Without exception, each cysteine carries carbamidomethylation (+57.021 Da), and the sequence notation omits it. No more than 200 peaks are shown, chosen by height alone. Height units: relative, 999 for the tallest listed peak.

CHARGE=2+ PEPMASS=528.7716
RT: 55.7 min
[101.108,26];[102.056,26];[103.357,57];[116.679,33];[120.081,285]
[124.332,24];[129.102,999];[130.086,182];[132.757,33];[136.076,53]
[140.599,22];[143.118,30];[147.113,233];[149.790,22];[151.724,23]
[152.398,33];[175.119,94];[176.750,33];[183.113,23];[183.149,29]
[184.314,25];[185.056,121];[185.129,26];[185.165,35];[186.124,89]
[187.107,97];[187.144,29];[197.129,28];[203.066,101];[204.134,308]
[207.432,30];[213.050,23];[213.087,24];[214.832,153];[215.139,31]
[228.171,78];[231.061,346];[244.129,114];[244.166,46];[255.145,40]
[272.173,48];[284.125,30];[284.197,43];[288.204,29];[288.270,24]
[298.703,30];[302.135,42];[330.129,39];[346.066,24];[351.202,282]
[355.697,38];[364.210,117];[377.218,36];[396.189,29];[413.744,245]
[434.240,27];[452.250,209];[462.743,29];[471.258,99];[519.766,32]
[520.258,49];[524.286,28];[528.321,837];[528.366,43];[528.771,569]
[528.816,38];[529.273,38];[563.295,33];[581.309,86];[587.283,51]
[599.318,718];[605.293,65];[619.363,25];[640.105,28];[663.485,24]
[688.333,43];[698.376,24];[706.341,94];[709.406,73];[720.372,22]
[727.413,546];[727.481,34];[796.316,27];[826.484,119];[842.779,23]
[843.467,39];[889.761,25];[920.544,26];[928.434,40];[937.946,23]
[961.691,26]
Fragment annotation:
129.102 → y1-H2O
599.318 → y5
528.771 → precursor²⁺
727.413 → y6
231.061 → b2
204.134 → y2
120.081 → imm. F
351.202 → y3
413.744 → y7²⁺
147.113 → y1
452.250 → y4
130.086 → y1-NH3
826.484 → y7
364.210 → y6²⁺
203.066 → a2
471.258 → y8²⁺
187.107 → y2-NH3
706.341 → b6
186.124 → y2-H2O
581.309 → y5-H2O
228.171 → internal-VK
709.406 → y6-H2O
605.293 → b5
587.283 → b5-H2O
520.258 → precursor-NH3²⁺
688.333 → b6-H2O
302.135 → a3
330.129 → b3
355.697 → y6-NH3²⁺
529.273 → precursor²⁺+i
377.218 → internal-KFT
519.766 → precursor-H2O²⁺
396.189 → internal-FTF
462.743 → y8-NH3²⁺
524.286 → internal-KFTF
434.240 → y4-H2O
101.108 → imm. K
213.050 → b2-H2O
Proposed peptide: DDVKFTFGK
Conf.: high, 99%
Other possibilities: none
PTMs: none
Elemental formula: C49H73N11O15
Share of listed intensity explained: 70%
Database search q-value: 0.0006
Specificity: one end was not made by the enzyme
Stretches of unproven order: none

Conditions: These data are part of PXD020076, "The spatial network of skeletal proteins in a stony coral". This sample is of Stylophora pistillata origin. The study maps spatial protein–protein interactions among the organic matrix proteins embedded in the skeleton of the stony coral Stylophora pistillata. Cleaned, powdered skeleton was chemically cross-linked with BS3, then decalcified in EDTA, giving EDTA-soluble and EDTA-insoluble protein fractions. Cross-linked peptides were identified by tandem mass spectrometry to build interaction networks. The sample: material: skeleton (cleaned skeletal powder); treatment: BS3 cross-linking; extract: EDTA-soluble skeletal organic matrix. The sample was digested using trypsin. Spectra were acquired on Q Exactive HF.